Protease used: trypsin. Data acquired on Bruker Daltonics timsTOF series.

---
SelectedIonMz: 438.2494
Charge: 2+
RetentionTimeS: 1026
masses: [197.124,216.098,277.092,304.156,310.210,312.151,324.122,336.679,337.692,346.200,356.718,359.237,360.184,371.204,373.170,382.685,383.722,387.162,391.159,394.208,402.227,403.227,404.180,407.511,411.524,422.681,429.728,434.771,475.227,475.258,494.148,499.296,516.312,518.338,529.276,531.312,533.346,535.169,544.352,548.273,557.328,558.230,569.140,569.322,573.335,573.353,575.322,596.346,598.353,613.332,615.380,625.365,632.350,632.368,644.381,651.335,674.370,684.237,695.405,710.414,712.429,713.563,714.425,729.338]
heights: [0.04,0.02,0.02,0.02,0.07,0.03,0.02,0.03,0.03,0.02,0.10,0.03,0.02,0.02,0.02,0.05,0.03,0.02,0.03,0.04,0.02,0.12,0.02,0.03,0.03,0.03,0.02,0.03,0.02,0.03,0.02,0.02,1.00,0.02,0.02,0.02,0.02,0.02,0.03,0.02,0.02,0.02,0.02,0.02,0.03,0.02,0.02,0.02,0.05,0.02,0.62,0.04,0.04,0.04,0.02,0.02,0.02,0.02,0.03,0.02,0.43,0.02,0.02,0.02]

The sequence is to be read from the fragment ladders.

The precursor m/z of 438.2494 at charge 2+ translates to a neutral mass of 874.484 Da.

y fragments, read from the C-terminus, starting with one water and one proton (19.018):
y2 304.156: +285.138 = a gap that could be E + R, or V + W
y3 403.227: +99.071 = V
y4 516.312: +113.085 = L/I
y5 615.380: +99.068 = V
y6 712.429: +97.049 = P
Whole peptide (MH+) minus the last y ion: 163.06 = Y

These steps get as far as YPVLV[285.138 Da], leaving the gaps open. L is written for L/I.

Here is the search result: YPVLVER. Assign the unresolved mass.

Gap 285.138 -> ER (285.144)
Its calculated mass is 874.491 Da, and the precursor gives 874.484.

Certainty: almost certain
Labelled peaks:
| m/z | ion |
|---|---|
| 304.156 | y(2) |
| 310.210 | int(PVL) |
| 356.718 | y(6)^2+ |
| 360.184 | b(3) |
| 403.227 | y(3) |
| 516.312 | y(4) |
| 598.353 | y(5)-NH3 |
| 615.380 | y(5) |
| 695.405 | y(6)-NH3 |
| 712.429 | y(6) |